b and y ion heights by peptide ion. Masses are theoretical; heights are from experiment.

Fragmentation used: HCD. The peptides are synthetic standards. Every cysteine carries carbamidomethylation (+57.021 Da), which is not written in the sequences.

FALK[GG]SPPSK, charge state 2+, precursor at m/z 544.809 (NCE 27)
147.113(0.59) [y1];
219.113(0.63) [b2];
234.145(0.09) [y2];
331.198(0.12) [y3];
332.197(0.14) [b3];
379.214(0.17) [y6(2+)];
428.250(0.93) [y4];
435.756(1.00) [y7(2+)];
471.274(0.32) [y8(2+)];
515.282(0.83) [y5];
574.335(0.26) [b4];
661.367(0.27) [b5];
757.420(0.84) [y6];
758.420(0.34) [b6];
870.504(0.77) [y7];
942.504(0.27) [b8]

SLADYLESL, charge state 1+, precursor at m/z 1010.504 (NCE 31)
132.102(0.06) [y1];
201.123(0.74) [b2];
219.134(0.19) [y2];
272.160(0.16) [b3];
348.177(0.08) [y3];
387.187(1.00) [b4];
550.251(0.77) [b5];
663.335(0.24) [b6];
792.377(0.10) [b7]

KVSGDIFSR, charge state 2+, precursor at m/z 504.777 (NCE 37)
175.119(0.09) [y1];
228.171(0.04) [b2];
262.151(0.03) [y2];
409.219(0.05) [y3];
487.251(0.01) [b5];
522.303(0.34) [y4];
637.330(0.04) [y5];
694.352(0.10) [y6];
781.384(1.00) [y7];
880.452(0.42) [y8]

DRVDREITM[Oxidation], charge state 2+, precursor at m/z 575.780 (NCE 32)
166.053(0.98) [y1];
267.101(0.32) [y2];
272.135(0.18) [b2];
321.670(0.11) [b5(2+)];
386.191(0.24) [b6(2+)];
442.733(0.15) [b7(2+)];
493.257(0.44) [b8(2+)];
518.266(1.00) [y8(2+)];
665.329(0.19) [y5];
780.356(0.15) [y6]

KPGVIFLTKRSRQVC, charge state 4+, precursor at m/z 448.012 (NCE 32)
179.048(0.09) [y1];
226.155(0.08) [b2];
278.117(0.01) [y2];
283.176(0.03) [b3];
382.245(0.32) [b4];
403.208(0.02) [y6(2+)];
428.768(0.02) [b8(2+)];
432.240(0.06) [y10(3+)];
467.256(0.09) [y7(2+)];
469.934(0.01) [y11(3+)];
495.329(0.23) [b5];
517.780(0.71) [y8(2+)];
521.964(0.01) [y13(3+)];
554.315(0.29) [y14(3+)];
574.322(0.88) [y9(2+)];
642.397(0.11) [b6];
647.856(1.00) [y10(2+)];
649.309(0.03) [y5];
704.398(0.31) [y11(2+)];
753.932(0.13) [y12(2+)];
782.443(0.42) [y13(2+)]

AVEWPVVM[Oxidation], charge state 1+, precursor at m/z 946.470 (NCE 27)
166.053(0.02) [y1];
171.113(0.04) [b2];
265.122(0.17) [y2];
300.155(0.12) [b3];
461.243(1.00) [y4];
486.235(0.09) [b4];
583.287(0.07) [b5];
647.322(0.17) [y5];
682.356(0.09) [b6];
781.424(0.06) [b7]